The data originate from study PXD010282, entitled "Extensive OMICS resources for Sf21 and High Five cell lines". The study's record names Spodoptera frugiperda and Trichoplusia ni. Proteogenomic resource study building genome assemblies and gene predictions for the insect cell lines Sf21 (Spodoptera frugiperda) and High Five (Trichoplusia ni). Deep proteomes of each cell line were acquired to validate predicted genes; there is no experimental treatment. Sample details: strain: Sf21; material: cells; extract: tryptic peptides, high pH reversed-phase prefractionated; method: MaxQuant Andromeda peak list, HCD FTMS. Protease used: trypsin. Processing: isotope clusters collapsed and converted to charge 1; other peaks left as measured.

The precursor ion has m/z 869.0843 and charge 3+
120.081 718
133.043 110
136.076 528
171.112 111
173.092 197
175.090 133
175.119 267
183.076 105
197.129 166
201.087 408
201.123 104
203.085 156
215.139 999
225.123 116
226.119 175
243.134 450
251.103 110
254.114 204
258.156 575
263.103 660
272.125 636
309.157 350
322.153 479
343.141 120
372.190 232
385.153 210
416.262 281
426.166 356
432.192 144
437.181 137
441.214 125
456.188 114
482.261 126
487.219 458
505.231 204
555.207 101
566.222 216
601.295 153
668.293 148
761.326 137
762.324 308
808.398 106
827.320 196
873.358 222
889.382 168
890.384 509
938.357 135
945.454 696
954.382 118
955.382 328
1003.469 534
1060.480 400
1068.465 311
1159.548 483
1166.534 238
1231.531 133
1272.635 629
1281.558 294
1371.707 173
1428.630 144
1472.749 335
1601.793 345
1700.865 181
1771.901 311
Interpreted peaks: y1 +R (175.119) | y3 +QL (416.262) | y6 +YND (808.398) | y7 +H (945.454) | y8 +D (1060.480) | y9 +V (1159.548) | y10 +I (1272.635) | y11 +V (1371.707) | y12 +T (1472.749) | y13 +E (1601.793) | y14 +V (1700.865) | y15 +A (1771.901) | b2 +EA (201.087) | b3 +A (272.125) | b2-H2O (183.076) | b3-H2O (254.114) | b4-H2O (385.153) | b5-H2O (456.188) | a2 (173.092) | internal AC[Carbamidomethyl]TV (432.192) | Imm-C(cam) (133.043) | Imm-Y (136.076)
Ranked matches:
* EAAMAC[Carbamidomethyl]TVAVETVIVDHYNDQLR, probability 99%
Modified residues: carbamidomethylation on C6
Molecular formula: C110H177N31O38S2
Monoisotopic mass: 2604.2312 Da
Share of listed intensity explained: 37%
Backbone bonds with an ion: 14 of 22
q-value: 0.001